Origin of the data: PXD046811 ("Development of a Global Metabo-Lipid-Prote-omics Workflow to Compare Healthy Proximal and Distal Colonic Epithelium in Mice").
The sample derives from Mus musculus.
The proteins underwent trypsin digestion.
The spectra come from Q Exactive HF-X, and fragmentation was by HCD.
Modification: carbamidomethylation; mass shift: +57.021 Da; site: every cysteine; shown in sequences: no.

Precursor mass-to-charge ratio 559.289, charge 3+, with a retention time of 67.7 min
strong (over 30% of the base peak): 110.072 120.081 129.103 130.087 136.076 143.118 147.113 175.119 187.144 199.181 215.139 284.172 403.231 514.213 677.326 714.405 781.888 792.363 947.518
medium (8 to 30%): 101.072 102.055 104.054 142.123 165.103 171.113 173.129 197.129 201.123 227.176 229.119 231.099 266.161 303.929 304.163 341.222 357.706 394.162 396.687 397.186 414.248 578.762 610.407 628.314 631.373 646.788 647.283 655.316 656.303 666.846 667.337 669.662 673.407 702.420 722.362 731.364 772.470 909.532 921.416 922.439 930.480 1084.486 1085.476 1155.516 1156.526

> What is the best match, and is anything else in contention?
ITEYMEHVYLIHK - 99%

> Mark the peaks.
110.072 -> immonium H, 136.076 -> immonium Y, 129.103 -> y1-H2O, 147.113 -> y1, 187.144 -> a2, 781.888 -> y12 2+, 130.087 -> y1-NH3, 284.172 -> y2, 215.139 -> b2, 666.846 -> y10 2+, 104.054 -> immonium M, 731.364 -> y11 2+, 673.407 -> y5, 266.161 -> y2-H2O, 909.532 -> y7, 102.055 -> immonium E, 772.470 -> y6, 722.362 -> y11-H2O 2+, 197.129 -> b2-H2O, 394.162 -> TEY internal

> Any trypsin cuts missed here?
No.

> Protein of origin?
Oxysterol-binding protein-related protein 2 (Osbpl2, Q8BX94), residues 107 to 119.